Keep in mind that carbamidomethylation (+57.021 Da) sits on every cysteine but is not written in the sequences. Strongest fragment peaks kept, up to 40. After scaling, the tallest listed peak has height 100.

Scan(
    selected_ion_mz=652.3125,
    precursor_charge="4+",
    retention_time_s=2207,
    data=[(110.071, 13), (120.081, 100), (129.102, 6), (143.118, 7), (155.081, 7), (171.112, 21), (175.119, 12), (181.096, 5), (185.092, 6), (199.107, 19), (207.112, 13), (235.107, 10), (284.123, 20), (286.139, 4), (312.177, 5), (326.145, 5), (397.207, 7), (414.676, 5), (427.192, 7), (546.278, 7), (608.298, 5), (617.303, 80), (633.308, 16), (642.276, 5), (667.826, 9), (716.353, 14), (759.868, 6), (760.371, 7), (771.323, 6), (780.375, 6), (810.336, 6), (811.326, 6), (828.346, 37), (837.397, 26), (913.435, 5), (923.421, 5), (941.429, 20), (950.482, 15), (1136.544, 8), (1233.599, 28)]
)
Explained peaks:
m/z 120.081: Imm-F
m/z 617.303: y11(2+)
m/z 828.346: b8
m/z 1233.599: y11
m/z 837.397: y7
m/z 171.112: int GI
m/z 941.429: b9
m/z 284.123: int PGE
m/z 199.107: int PT
m/z 633.308: y5
m/z 950.482: y8
m/z 716.353: y13(2+)
m/z 207.112: int FS-28
m/z 110.071: Imm-H
m/z 175.119: y1
m/z 235.107: int FS
m/z 667.826: y12(2+)
m/z 1136.544: y10
m/z 397.207: int PGEL
m/z 155.081: int PG
m/z 546.278: y4
m/z 760.371: y14(2+) 13C
m/z 427.192: b4
m/z 143.118: int GI-28
m/z 780.375: y6
m/z 811.326: b8-17
m/z 771.323: b7
m/z 810.336: b8-18
m/z 185.092: int SP
m/z 759.868: y14(2+)
m/z 312.177: y2
m/z 326.145: b3
m/z 913.435: a9
m/z 608.298: y11-18(2+)
m/z 414.676: b8(2+)
m/z 642.276: b6
m/z 923.421: b9-18
m/z 181.096: int PT-18
m/z 286.139: int SPT
Candidate: STHTTNEGIFSPTPGELGFSSFHR, very strong
Molecular formula: C115H168N32O38
Theoretical neutral mass: 2605.2197 Da
Mass error: +0.4 ppm
Matched intensity: 99%
Cleavages seen: 18 of 23
Protein's organism: Homo sapiens
Order not shown by the fragments: S1-H3, T5-N6, G15-E16, S21-F22

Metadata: This sample is of Homo sapiens origin. Sample details: material: urine; clinical group: healthy; extract: protein fraction (ultrafiltration retentate, digested); fraction: fraction 7-9; method: LC-MS/MS, Q Exactive. Peptides were fragmented with HCD.